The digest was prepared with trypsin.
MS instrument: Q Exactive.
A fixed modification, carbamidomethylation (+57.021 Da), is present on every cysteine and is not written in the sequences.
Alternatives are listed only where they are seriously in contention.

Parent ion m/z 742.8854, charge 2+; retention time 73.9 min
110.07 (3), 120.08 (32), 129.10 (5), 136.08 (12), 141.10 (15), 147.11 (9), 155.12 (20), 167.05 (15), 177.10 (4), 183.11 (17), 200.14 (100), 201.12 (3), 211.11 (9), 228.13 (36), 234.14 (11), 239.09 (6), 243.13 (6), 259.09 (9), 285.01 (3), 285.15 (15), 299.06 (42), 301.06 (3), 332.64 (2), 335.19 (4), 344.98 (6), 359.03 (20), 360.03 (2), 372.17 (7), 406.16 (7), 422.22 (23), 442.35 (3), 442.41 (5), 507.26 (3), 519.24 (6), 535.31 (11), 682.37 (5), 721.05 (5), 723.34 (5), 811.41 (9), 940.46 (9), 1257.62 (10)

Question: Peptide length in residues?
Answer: Peptide length = 13 residues.

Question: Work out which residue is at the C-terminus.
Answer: That is lysine (K).

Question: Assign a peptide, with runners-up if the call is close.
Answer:
  NIGFIEEFISTSK, probability 99%

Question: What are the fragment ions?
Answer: F immonium = 120.08 | y1-H2O = 129.10 | y1 = 147.11 | internal IS-H2O = 183.11 | a2 = 200.14 | internal IS = 201.12 | b2-NH3 = 211.11 | b2 = 228.13 | y2 = 234.14 | internal IE = 243.13 | internal EE = 259.09 | b3 = 285.15 | y3 = 335.19 | internal IEE = 372.17 | internal EEF = 406.16 | y4 = 422.22 | internal FIEE = 519.24 | y5 = 535.31 | y6 = 682.37 | y7 = 811.41 | y8 = 940.46 | y11 = 1257.62